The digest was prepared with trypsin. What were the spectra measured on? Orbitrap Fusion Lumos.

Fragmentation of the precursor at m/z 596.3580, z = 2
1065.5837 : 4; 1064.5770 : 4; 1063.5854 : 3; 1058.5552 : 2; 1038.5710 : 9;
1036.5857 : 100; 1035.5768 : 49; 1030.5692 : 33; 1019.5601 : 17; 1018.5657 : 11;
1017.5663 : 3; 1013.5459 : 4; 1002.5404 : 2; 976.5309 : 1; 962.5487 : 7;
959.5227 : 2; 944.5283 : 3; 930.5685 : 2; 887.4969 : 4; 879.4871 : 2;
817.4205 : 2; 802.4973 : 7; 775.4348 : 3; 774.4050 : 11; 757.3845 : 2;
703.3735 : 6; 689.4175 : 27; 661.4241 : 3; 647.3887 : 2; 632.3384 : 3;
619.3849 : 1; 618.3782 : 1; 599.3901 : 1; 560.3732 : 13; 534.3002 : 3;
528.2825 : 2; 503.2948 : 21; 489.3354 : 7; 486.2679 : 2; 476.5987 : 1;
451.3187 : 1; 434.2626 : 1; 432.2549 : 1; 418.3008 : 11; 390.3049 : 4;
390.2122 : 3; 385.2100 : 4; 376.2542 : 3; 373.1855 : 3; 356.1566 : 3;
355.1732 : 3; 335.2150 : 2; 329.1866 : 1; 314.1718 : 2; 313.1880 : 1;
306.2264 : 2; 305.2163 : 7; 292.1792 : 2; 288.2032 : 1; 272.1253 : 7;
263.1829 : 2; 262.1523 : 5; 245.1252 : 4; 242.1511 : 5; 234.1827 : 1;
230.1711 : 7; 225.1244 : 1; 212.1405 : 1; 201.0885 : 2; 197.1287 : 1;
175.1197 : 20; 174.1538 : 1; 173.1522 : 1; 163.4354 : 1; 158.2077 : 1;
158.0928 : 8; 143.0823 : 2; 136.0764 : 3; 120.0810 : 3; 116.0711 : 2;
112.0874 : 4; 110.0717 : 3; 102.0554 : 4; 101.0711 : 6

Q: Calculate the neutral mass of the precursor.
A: Multiplying (m/z − 1.00728) by 2 gives a neutral mass of 1190.701 Da.

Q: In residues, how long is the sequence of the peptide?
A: Number of residues: 8.

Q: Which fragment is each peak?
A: y1+ 175.1197 | y2+ 262.1523 | y3+ 390.2122 | y4+ 503.2948 | y5+ 632.3384 | y6+ 703.3735 | y7+ 774.4050 | b1+ 418.3008 | b2+ 489.3354 | b3+ 560.3732 | b4+ 689.4175 | b5+ 802.4973 | b6+ 930.5685 | y1-NH3+ 158.0928 | y2-NH3+ 245.1252 | y3-NH3+ 373.1855 | y4-NH3+ 486.2679 | y7-NH3+ 757.3845 | a1+ 390.3049 | a4+ 661.4241 | internal AAE 272.1253 | internal AEL 314.1718 | internal AAEL 385.2100 | Imm-Q 101.0711 | Imm-E 102.0554 | Imm-R-NH3 112.0874 | tag ion 305.2163

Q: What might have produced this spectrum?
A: (tmtpro)-LAAELQSR (confidence 0.99)

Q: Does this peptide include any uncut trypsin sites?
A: Missed cleavages: none.

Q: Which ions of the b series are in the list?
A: b1, b2, b3, b4, b5 and b6.

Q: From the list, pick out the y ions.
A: y1, y2, y3, y4, y5, y6 and y7.

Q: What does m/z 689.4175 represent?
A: The peak at m/z 689.4175 is assigned to b4+, which represents the first 4 residues (LAAE), charge 1+.